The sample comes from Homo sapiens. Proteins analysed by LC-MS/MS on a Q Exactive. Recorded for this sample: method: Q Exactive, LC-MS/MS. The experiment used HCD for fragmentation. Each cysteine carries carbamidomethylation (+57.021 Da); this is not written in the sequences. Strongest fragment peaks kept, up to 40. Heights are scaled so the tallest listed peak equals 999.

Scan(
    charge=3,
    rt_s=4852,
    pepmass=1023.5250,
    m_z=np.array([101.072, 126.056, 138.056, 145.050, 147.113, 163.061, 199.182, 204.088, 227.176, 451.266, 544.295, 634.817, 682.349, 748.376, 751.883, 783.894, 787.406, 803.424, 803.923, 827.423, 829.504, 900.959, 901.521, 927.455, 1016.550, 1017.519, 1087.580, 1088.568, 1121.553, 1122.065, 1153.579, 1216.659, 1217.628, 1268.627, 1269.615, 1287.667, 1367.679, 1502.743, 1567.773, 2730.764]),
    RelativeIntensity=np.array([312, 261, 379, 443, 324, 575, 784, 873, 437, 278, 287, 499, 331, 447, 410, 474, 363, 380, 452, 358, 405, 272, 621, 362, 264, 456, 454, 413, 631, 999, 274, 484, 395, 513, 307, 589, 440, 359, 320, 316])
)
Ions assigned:
147.113	y1 +K
901.521	y7
451.266	y7 2+
1016.550	y8 +D
1087.580	y9 +A
544.295	y9 2+
1287.667	y11 +AE
1502.743	y13 +SQ
751.883	y13 2+
787.406	y14 2+ +A
900.959	y16 2+ +VQ
227.176	b2 +LL
1153.579	b11
1268.627	b12 +D
634.817	b12 2+
1367.679	b13 +V
748.376	b14 2+ +Q
783.894	b15 2+ +A
827.423	b16 2+ +S
199.182	a2
1017.519	prec-H2O 3+
101.072	Q immonium
Putative IDs:
1) LLEAGQARDAQDVQASQAEADQQQTRLK 90%
Elemental formula: C125H210N42O48 | Theoretical neutral mass: 3067.5283 Da | Mass error: +8.1 ppm | Intensity explained: 53% | Backbone bonds with an ion: 12 of 27 | Stretches of unproven order: E3-Q11, A18-E19, Q22-L27